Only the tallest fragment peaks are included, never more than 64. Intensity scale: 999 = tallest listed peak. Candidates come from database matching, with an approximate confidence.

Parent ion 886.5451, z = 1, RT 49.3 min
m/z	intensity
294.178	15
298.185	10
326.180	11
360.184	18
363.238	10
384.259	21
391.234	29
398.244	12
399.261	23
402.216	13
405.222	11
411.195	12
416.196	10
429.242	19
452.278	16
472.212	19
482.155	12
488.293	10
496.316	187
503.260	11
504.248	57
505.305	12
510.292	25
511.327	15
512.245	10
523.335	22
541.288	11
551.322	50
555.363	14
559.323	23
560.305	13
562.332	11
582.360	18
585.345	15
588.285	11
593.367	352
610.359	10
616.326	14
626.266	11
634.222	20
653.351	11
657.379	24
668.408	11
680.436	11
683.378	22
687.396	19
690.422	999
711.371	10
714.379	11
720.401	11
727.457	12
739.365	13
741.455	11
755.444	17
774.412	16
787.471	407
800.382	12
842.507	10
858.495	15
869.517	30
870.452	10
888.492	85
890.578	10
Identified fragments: 399.26 (y4) | 496.32 (y5 +P) | 593.37 (y6 +P) | 690.42 (y7 +P) | 787.47 (y8 +P) | 294.18 (b3 +VPP) | 391.23 (b4 +P) | 488.29 (b5 +P) | 585.35 (b6 +P) | 755.44 (b8 +VA) | 363.24 (a4) | 727.46 (a8) | 869.52 (p-NH3) | 559.32 (internal PPPPVA)
Best candidate: VPPPPPVAL [0.99]
Modifications: none
Bond coverage: 7 of 8
From protein: YLP motif-containing protein 1 (YLPM1, P49750)
Protein's organism: Homo sapiens
Precursor neutral mass: 885.538 Da

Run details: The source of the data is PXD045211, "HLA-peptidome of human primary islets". The sample originates from Homo sapiens. Recorded for this sample: material: pancreatic islets; clinical group: non-diabetic donor; treatment: none (untreated); extract: HLA class I-bound peptides (W6/32 immunoprecipitation). A protease was not used on the sample before the peptides were measured. Which instrument? timsTOF SCP.